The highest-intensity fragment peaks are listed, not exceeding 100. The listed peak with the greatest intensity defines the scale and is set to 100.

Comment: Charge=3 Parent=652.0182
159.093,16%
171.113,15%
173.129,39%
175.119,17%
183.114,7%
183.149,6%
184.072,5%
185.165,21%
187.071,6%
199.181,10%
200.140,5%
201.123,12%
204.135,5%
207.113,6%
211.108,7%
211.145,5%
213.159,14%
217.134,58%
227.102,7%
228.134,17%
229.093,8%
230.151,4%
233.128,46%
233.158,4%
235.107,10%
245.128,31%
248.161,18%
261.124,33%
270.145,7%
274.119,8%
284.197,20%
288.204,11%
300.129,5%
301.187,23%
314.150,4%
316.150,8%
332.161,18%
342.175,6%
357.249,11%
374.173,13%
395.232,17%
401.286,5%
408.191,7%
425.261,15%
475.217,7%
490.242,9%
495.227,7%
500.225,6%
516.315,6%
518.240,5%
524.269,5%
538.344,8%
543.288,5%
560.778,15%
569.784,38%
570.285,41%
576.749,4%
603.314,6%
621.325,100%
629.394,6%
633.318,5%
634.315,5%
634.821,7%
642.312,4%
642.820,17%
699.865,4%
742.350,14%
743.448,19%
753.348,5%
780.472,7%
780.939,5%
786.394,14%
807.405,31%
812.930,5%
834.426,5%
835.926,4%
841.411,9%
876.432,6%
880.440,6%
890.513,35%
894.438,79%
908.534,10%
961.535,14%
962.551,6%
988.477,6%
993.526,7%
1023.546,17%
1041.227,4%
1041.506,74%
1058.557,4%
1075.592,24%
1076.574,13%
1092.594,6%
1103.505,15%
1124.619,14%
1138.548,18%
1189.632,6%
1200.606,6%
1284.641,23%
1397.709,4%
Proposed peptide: GLLVSSIC[+57.0215]TDQELLHLR
Reliability: 0.99
Elemental formula: C84H144N24O27S; Calculated mass: 1953.0353 Da; Mass error: -1.3 ppm; Explained intensity: 17%; Neutral mass: 1953.033 Da; Order taken from the database: G1-L2, E12-L13
Fragment assignments: 890.51 (y7-H2O); 1284.64 (y10); 284.20 (b3); 175.12 (y1); 1023.55 (y8); 642.82 (y10^2); 171.11 (b2); 425.26 (y3); 786.39 (y13^2); 1124.62 (y9); 288.20 (y2); 908.53 (y7); 538.34 (y4); 780.47 (y6); 634.82 (y10-NH3^2 isotope); 634.32 (y10-NH3^2); 835.93 (y14^2); 1397.71 (y11)
Probable second peptide in the scan: YPFSWPEFTK (2+), giving 248.16 (y2); 261.12 (b2); 408.19 (b3); 524.27 (y4); 621.33 (y5); 807.41 (y6); 894.44 (y7); 1041.51 (y8); 1138.55 (y9)

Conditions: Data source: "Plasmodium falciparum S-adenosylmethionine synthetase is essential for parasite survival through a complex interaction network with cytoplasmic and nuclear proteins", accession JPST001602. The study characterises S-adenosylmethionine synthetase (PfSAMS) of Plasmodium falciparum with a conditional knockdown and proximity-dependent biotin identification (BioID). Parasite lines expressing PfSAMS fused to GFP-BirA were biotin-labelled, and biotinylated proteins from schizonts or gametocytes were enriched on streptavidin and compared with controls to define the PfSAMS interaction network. Conditions of this sample: organism: Plasmodium falciparum; strain: NF54; extract: streptavidin pull-down of biotinylated proteins; method: nanoLC-MS/MS Orbitrap Exploris 480 DDA positive mode. Peptides were produced with trypsin as the protease. Fragment ions were generated by HCD.